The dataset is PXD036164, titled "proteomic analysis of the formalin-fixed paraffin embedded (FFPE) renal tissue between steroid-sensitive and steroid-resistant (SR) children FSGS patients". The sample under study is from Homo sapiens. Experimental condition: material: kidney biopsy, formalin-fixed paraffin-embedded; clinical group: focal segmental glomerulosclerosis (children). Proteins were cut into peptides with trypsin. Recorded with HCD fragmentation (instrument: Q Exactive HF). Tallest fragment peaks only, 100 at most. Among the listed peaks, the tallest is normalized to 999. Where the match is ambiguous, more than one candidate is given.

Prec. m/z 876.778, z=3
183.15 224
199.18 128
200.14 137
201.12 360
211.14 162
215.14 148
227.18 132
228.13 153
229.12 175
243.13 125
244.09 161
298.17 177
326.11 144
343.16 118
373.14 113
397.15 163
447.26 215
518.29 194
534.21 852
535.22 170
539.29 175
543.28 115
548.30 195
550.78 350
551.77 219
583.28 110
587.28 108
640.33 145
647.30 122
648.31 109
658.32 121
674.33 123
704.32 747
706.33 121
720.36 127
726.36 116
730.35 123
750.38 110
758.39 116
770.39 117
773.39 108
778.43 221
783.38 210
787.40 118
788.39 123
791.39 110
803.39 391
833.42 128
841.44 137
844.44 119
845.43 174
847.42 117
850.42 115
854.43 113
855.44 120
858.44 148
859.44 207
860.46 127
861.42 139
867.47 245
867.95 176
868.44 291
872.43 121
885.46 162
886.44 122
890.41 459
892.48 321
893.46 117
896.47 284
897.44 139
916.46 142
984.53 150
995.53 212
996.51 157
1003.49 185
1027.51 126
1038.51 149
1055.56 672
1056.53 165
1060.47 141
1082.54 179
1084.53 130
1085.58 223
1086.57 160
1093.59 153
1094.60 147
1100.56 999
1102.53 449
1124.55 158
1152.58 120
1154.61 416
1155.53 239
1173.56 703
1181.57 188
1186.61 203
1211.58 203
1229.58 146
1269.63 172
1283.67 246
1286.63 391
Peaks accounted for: 1100.56 = y10, 534.21 = y4, 704.32 = y6, 1173.56 = b11, 890.41 = y8, 803.39 = y7, 1286.63 = b12, 550.78 = y10^2, 1155.53 = b11-H2O, 183.15 = a2, 1211.58 = y11-H2O, 1003.49 = y9, 1082.54 = y10-H2O, 298.17 = a3, 539.29 = b5, 397.15 = y3, 211.14 = b2, 1229.58 = y11, 640.33 = b6, 326.11 = y2, 916.46 = b8, 647.30 = y5, 787.40 = b7
Peptide call: LPDNVTFEEGALIEPLSVGIHAC[+47.9847]R
Estimated probability: 85%
Close rivals: something else 15%
Explained intensity: 36%
Backbone bonds with an ion: 17 of 23
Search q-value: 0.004
Observed mass: 2627.312 Da
Order not shown by the fragments: L1-P2, D3-V5, E9-A11, C23-R24